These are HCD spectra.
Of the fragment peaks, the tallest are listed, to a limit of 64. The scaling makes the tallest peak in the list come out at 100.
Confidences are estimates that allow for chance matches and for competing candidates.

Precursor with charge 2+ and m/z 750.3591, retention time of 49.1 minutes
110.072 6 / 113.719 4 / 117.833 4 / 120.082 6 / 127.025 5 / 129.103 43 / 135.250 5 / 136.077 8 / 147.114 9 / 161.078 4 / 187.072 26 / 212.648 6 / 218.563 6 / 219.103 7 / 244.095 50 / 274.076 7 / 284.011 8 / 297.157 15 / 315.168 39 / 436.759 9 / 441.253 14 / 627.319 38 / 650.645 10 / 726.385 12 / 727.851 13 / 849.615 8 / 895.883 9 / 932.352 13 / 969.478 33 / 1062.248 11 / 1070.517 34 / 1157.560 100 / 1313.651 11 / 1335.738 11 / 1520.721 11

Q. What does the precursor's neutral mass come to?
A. 1498.704 Da, calculated as (m/z − 1.00728) × 2.

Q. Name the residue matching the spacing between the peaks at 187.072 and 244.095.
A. The gap comes to 57.023. The residue that fits is glycine (G), residue mass 57.021.

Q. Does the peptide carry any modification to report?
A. No modifications to list.

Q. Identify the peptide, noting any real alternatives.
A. GEGVSTDQVGEFFK (confidence 99%)

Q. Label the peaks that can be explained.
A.
immonium F 120.082
y1-H2O 129.103
y1 147.114
b2 187.072
b3 244.095
y3 441.253
y5 627.319
y6 726.385
y8 969.478
y9 1070.517
y10 1157.560
y12 1313.651

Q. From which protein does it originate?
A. TATA-binding protein-associated factor 2N (TAF15, Q92804), residues 242 to 255.

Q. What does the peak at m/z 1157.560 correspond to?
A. It is y10 at m/z 1157.560: the last 10 residues (STDQVGEFFK), charge 1+.